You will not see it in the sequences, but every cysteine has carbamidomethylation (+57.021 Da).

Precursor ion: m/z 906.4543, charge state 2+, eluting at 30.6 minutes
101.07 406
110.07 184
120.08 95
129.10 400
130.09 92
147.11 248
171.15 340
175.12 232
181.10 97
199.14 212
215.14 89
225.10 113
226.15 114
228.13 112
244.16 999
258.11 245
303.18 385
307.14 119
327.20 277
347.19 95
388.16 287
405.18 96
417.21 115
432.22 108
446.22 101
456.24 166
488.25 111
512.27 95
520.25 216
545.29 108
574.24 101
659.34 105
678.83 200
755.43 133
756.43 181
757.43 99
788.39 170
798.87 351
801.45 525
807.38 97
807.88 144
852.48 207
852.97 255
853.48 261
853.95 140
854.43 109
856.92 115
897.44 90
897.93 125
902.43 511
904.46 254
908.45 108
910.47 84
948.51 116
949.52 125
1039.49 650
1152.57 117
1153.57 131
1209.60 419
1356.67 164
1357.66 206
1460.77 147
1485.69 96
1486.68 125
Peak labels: 175.12 (y1 +R); 303.18 (y2 +Q); 432.22 (y3 +E); 659.34 (y5 +NL); 788.39 (y6 +E); 902.43 (y7 +N); 1039.49 (y8 +H); 520.25 (y8^2); 1152.57 (y9 +L); 1209.60 (y10 +G); 1356.67 (y11 +F); 678.83 (y11^2); 1485.69 (y12 +E); 807.38 (y13^2 +Q); 856.92 (y14^2 +V); 199.14 (b2 +VV); 327.20 (b3 +Q); 456.24 (b4 +E); 910.47 (b8); 1153.57 (b10 +NE); 798.87 (y13-NH3^2); 171.15 (a2); 897.44 (prec-H2O^2); 897.93 (prec-NH3^2); 228.13 (int(VQ)); 258.11 (int(QE)); 405.18 (int(QEF)); 101.07 (Imm-Q); 110.07 (Imm-H); 120.08 (Imm-F); 807.88 (y13^2 iso1); 1357.66 (y11 iso1)
Call: VVQEFGLHNENLEQR (secure, 99%)
Mods: none; Precursor mass error: -1.2 ppm; Protein: Terminal uridylyltransferase 7 (TUT7, Q5VYS8); Protein's organism: Homo sapiens

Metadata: The sample analysed here came from Homo sapiens. Conditions of this sample: run type: fraction series; strain: HCCLM3; material: cells; health: hepatocellular carcinoma; method: Q Exactive, data-dependent LC-MS/MS. The method of fragmentation was HCD.